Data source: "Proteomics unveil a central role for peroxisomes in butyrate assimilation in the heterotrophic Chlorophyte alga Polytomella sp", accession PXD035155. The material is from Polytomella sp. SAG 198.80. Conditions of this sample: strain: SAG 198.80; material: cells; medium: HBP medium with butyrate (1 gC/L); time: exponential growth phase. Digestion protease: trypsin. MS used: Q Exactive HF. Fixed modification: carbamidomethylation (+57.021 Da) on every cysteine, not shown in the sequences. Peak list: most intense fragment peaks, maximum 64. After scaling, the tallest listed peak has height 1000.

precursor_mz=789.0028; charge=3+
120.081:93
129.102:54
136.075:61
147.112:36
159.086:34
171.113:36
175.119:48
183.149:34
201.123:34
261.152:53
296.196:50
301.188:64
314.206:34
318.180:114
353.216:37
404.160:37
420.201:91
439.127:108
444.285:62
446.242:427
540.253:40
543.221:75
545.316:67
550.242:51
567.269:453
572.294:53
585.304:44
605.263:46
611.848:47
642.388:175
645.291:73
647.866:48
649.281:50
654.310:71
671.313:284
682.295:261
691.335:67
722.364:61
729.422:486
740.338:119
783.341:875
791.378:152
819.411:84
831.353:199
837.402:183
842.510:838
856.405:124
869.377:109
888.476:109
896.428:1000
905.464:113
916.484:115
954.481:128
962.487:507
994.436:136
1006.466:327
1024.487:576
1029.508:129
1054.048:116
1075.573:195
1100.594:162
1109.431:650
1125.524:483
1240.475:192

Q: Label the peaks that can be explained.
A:
- 175.119: y1
- 420.201: y3
- 567.269: y4
- 682.295: y5
- 783.341: y6
- 896.428: y7
- 1024.487: y8
- 1125.524: y9
- 404.160: b3
- 671.313: b6
- 831.353: b7
- 1109.431: b9
- 1240.475: b10
- 550.242: y4-17
- 1006.466: y8-18
- 439.127: int CYD
- 120.081: immonium F
- 136.075: immonium Y

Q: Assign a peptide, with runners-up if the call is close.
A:
- KCDGPLCYDMTQLTDFMNR, probability 99%

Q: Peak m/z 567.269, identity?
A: The peak at m/z 567.269 is y4: the last 4 residues (FMNR), charge 1+.

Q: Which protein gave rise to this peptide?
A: Carboxypeptidase (PPAR00522_LOCUS15731, A0A6U0XED1, Polytomella parva), residues 300 to 318.

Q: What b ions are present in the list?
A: b3, b6, b7, b9 and b10.